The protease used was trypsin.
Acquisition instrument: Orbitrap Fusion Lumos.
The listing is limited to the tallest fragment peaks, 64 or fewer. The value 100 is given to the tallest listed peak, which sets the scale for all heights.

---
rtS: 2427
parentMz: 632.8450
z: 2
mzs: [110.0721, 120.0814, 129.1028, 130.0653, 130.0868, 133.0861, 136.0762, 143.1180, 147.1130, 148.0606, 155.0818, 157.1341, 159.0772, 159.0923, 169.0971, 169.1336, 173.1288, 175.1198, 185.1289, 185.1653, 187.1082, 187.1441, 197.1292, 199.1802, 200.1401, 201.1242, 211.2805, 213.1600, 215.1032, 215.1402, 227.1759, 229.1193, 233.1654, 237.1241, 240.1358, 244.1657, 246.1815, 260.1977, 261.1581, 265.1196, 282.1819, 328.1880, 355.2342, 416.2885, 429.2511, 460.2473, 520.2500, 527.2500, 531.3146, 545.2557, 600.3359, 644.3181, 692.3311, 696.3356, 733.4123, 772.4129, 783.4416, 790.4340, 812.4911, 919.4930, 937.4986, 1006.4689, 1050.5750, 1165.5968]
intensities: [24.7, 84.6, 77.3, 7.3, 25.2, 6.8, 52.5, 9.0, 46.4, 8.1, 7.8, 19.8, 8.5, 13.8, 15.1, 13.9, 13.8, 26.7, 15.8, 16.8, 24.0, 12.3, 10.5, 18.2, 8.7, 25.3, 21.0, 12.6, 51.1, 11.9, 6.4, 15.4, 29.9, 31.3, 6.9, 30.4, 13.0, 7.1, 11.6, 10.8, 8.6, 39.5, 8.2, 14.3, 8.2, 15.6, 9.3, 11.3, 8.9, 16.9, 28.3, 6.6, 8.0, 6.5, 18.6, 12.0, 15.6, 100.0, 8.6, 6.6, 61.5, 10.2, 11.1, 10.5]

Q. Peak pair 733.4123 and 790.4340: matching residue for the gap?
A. The gap equals 57.0217 and corresponds to glycine (G), which has a residue mass of 57.0215.

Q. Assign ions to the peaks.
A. 147.11 is y1 +K, 246.18 is y2 +V, 416.29 is y4 +AV, 531.31 is y5 +D, 733.41 is y7 +TT, 790.43 is y8 +G, 937.50 is y9 +F, 1050.58 is y10 +L, 1165.60 is y11 +D, 215.10 is b2 +VD, 328.19 is b3 +L, 129.10 is y1-H2O, 130.09 is y1-NH3, 772.41 is y8-H2O, 919.49 is y9-H2O, 460.25 is y9-H2O^2+, 187.11 is a2, 159.08 is internal-GT, 201.12 is internal-DL-CO, 229.12 is internal-DL, 233.17 is internal-LF-CO, 261.16 is internal-LF, 120.08 is imm. F

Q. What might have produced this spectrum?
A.
#1 VDLFGTTDAVVK, 0.99

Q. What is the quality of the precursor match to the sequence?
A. The calculated value is m/z 632.8428, and the resulting error is +3.5 ppm.

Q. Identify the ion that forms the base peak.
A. That peak, m/z 790.4340, is y8: the last 8 residues (GTTDAVVK), charge 1+.